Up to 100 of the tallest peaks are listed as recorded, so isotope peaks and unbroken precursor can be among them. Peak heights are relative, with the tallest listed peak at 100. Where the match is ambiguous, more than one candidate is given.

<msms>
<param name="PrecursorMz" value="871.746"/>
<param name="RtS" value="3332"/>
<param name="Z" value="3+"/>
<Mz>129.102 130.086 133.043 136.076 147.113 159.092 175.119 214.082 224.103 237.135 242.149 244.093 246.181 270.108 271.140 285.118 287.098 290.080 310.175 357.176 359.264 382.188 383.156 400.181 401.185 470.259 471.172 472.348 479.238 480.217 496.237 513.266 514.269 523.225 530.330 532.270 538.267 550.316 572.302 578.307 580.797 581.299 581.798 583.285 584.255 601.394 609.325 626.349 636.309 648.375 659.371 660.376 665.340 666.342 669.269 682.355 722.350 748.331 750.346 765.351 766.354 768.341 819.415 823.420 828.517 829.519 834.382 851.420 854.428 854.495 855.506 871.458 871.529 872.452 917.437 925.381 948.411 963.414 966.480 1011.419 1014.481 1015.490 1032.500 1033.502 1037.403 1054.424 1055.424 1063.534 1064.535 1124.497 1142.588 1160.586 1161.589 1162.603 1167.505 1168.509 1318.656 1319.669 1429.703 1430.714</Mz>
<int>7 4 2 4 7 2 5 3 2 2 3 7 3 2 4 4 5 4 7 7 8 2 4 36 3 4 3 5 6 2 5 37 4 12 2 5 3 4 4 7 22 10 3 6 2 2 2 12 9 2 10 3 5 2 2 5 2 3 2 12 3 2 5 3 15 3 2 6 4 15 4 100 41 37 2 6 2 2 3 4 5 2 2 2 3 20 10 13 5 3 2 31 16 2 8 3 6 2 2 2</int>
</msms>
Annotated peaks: y1 +K at 147.113; y2 +Y at 310.175; y4 +SW at 583.285; y5 +V at 682.355; y6 +H at 819.415; y7 +F at 966.480; y8 +P at 1063.534; y8²⁺ at 532.270; y9 +P at 1160.586; y9²⁺ at 580.797; y11 +GT at 1318.656; b3 +(carb)-GAD at 287.098; b5 +VH at 523.225; b6 +L at 636.309; b7 +E at 765.351; b8 +C(cam) at 925.381; b9 +E at 1054.424; b10 +L at 1167.505; b10²⁺ at 584.255; y1-H2O at 129.102; y1-NH3 at 130.086; internal-PFH at 382.188; internal-PPFH at 479.238; internal-PPFHV at 578.307; internal-PPFHVS at 665.340; Imm-C(cam) at 133.043; Imm-Y at 136.076; Imm-W at 159.092; y9²⁺ 13C at 581.299; y9²⁺ 13C2 at 581.798; internal-PPFHVS 13C at 666.342; b7 13C at 766.354; b9 13C at 1055.424; y8 13C at 1064.535; y9 13C at 1161.589; b10 13C at 1168.509; y11 13C at 1319.669
Suggested sequence: (carb)-GADVHLEC(cam)ELQGTPPFHVSWYK (confidence 99%)
Modified residues: carbamylation on the N-terminus and carbamidomethylation on C8 | Elemental formula: C118H169N31O35S | Share of listed intensity explained: 37% | Bonds covered: 16 of 21 | Source protein: Titin (TTN, Q8WZ42) | Residues: 8340-8361 | Order not fixed by the main ion series: G1-D3, V4-H5, G12-T13, S19-W20

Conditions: Sampled organism(s): Homo sapiens. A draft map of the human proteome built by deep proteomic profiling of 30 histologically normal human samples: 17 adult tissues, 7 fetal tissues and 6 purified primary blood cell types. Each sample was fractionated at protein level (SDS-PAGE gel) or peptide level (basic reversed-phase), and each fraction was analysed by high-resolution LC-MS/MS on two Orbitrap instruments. Experimental condition: clinical group: histologically normal; time: fetal; material: heart; extract: basic reversed-phase peptide fractionation; method: basic reversed-phase fractionation, LTQ Orbitrap Elite; fraction: 12. For digestion, trypsin was used. Fragmentation used: HCD.